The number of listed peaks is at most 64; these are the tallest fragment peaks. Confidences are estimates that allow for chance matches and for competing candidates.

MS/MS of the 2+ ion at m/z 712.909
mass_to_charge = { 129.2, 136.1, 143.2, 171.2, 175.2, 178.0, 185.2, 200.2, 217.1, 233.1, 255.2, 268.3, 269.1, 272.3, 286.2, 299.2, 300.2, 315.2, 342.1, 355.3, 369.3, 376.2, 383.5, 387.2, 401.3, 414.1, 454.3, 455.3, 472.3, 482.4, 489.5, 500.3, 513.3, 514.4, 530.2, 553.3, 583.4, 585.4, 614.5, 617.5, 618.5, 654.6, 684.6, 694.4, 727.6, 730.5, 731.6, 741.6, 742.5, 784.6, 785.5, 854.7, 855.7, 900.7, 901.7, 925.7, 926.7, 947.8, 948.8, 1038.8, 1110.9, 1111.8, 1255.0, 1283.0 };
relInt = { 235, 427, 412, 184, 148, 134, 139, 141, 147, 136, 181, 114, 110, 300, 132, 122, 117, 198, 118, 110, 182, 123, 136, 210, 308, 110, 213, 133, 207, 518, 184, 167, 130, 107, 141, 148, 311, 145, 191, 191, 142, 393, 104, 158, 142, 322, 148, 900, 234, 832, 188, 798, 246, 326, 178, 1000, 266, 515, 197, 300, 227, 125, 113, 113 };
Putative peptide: AVDTLALSATPIPR
Chance of being right: 99%
Elemental formula: C63H109N17O20 | Cleavages seen: 11 of 13 | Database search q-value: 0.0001 | Source protein: Transcription-repair-coupling factor (mfd, Q9RU62) | Organism: Deinococcus radiodurans | Precursor neutral mass: 1423.803 Da | Order not fixed by the main ion series: A1-V2, P11-I12
Assignments: 925.7 -> y9, 741.6 -> y7, 854.7 -> y8, 482.4 -> y4, 143.2 -> a2, 654.6 -> y6, 583.4 -> y5, 272.3 -> y2, 1038.8 -> y10, 926.7 -> y9 isotope, 855.7 -> y8 isotope, 742.5 -> y7 isotope, 387.2 -> b4, 472.3 -> a5, 171.2 -> b2, 369.3 -> b4-18, 500.3 -> b5, 175.2 -> y1, 286.2 -> b3, 268.3 -> b3-18, 684.6 -> b7

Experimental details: Derived from Deinococcus radiodurans R1 = ATCC 13939 = DSM 20539. Digestion: trypsin. Ion dissociation was performed by HCD. Fragment m/z values are accurate only to about 0.5.